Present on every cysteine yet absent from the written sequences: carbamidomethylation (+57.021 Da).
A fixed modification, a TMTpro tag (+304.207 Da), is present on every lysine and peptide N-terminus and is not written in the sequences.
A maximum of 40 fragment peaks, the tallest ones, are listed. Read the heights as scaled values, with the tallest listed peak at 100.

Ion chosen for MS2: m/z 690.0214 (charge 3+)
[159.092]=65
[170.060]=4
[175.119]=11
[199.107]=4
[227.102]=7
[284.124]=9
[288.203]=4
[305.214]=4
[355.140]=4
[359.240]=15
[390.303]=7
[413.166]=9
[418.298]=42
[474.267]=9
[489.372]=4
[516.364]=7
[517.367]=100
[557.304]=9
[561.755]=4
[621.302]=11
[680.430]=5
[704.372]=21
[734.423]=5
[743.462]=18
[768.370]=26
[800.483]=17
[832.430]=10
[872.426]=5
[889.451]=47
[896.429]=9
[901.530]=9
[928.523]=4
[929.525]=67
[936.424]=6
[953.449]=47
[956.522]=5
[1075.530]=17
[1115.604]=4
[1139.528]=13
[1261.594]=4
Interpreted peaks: 175.12: y1 +R, 288.20: y2 +L, 359.24: y3 +A, 474.27: y4 +D, 621.30: y5 +M(ox), 768.37: y6 +F, 896.43: y7 +Q, 953.45: y8 +G, 1139.53: y9 +W, 418.30: b1 +I, 517.37: b2 +V, 743.46: b4 +PE, 800.48: b5 +G, 929.53: b6 +E, 1115.60: b7 +W, 557.30: y5-CH4SO, 704.37: y6-CH4SO, 832.43: y7-CH4SO, 889.45: y8-CH4SO, 936.42: y8-NH3, 1075.53: y9-CH4SO, 561.76: y9-NH3^2+, 1261.59: y11-CH4SO, 390.30: a1, 489.37: a2, 901.53: a6, 199.11: internal PE-CO, 227.10: internal PE, 284.12: internal PEG, 413.17: internal PEGE, 159.09: immonium W, 305.21: cleaved tag
Best candidate: IVPEGEWGQFM(ox)DALR
Probability: 99%
Modified residues: oxidation on M11; Error: +0.2 ppm; Bond coverage: 13 of 14; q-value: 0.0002; Protein match: RNA cytosine C(5)-methyltransferase NSUN2 (NSUN2, Q08J23); Protein positions: 57-71; Neutral mass: 2067.042 Da; Residues whose order the peaks leave open: P3-E4

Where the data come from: The origin of the sample is Homo sapiens. Recorded for this sample: strain: GSC456; material: glioblastoma stem cells; health: glioblastoma; fraction: 04. Proteins were subjected to digestion with trypsin. Mass spectrometer Orbitrap Fusion Lumos, fragmentation HCD.